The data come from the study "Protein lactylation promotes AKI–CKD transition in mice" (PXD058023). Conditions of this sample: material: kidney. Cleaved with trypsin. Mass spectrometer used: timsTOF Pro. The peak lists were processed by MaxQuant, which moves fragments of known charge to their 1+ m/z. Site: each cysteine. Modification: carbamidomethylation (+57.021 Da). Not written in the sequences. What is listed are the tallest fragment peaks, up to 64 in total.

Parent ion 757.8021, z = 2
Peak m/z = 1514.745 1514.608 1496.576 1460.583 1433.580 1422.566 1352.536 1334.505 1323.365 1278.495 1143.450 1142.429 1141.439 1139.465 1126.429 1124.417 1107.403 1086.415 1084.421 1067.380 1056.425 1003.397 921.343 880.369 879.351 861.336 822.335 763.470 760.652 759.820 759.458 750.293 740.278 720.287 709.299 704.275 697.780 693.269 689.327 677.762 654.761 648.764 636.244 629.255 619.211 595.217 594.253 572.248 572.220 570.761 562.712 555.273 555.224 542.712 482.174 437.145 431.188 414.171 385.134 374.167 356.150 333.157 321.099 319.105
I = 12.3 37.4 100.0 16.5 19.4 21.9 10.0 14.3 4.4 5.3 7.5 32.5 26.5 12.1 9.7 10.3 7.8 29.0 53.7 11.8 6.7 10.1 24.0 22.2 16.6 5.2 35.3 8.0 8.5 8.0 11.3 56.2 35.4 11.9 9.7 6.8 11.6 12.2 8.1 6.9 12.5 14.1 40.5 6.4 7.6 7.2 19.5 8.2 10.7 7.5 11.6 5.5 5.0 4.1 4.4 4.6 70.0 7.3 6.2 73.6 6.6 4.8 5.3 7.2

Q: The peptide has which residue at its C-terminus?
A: The residue is glycine (G).

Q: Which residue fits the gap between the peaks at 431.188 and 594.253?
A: The distance between the peaks is 163.065, which fits the residue mass of tyrosine (Y), 163.063.

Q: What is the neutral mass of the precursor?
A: 1513.590 Da. Working: subtract the proton mass 1.00728 from the m/z, then multiply by 2.

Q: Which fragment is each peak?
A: y5 at 374.17, y6 at 431.19, y7 at 594.25, y10 at 822.34, y11 at 879.35, y13 at 1139.47, b3 at 319.11, b6 at 636.24, b7 at 693.27, b8 at 750.29, b10 at 921.34, b11 at 1084.42, b12 at 1141.44, b15 at 1352.54, y5-H2O at 356.15, y11-H2O at 861.34, b6-CH4SO at 572.25, b6-NH3 at 619.21, b11-NH3 at 1067.38, b12-NH3 at 1124.42, b14-NH3 at 1278.50, b15-H2O at 1334.51, a11 at 1056.43

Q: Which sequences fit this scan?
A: NM[Oxidation]GGPYGGGNYGPGGSG
Estimated confidence: 99%

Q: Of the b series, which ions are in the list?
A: b3, b6, b7, b8, b10, b11, b12 and b15.

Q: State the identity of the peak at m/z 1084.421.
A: The peak at m/z 1084.421 is the ion b11, which here means the first 11 residues (NMGGPYGGGNY), charge 1+.

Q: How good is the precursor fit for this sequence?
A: The calculated m/z equals 757.8019; accordingly, the error equals +0.3 ppm.